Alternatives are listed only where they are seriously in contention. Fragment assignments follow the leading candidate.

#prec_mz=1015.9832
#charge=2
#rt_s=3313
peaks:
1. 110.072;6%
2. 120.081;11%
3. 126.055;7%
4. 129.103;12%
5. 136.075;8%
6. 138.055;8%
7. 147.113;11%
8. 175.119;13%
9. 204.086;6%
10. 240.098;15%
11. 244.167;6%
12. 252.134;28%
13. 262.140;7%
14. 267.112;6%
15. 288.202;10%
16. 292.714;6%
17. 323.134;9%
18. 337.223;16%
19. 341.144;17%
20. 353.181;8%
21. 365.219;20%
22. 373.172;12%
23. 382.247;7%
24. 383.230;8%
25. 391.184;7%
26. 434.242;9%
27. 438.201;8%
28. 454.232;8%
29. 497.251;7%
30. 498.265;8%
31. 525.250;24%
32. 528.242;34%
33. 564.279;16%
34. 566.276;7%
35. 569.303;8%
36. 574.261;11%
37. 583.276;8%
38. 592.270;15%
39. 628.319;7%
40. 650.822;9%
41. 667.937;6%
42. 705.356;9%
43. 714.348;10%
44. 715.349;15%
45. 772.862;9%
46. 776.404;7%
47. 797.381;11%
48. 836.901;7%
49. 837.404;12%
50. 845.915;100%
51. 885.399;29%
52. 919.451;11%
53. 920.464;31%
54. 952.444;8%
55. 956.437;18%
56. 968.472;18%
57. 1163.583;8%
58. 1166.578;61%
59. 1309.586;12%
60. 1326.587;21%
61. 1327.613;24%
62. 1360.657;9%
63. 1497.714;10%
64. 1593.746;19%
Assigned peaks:
147.11	y1
262.14	y2
391.18	y3
528.24	y4
714.35	y6
885.40	y8
956.44	y9
1166.58	y11
1326.59	y12
1593.75	y15
797.38	y15 2+
845.92	y16 2+
240.10	b2
341.14	b3
438.20	b4
592.27	b6
705.36	b7
129.10	y1-H2O
373.17	y3-H2O
1309.59	y12-NH3
836.90	y16-H2O 2+
837.40	y16-NH3 2+
323.13	b3-H2O
574.26	b6-H2O
564.28	a6
252.13	int(PPG)
353.18	int(TPPG)
365.22	int(PPGL)
525.25	int(PPGLC[+57.0215])
110.07	H immonium
Best hit: [-17.0265]-QQTPPGLC[+57.0215]PLAGNSVHEDK
Match probability: 99%
Molecular formula: C86H135N25O30S | Backbone bonds with an ion: 13 of 18 | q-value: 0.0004

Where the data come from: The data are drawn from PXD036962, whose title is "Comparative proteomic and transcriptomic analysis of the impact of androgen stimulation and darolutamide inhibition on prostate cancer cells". The biological material was derived from Homo sapiens. The sample: strain: VCaP; material: prostate cancer cell line. The protein sample was treated with trypsin for digestion. Spectra were recorded on Q Exactive Plus using HCD fragmentation.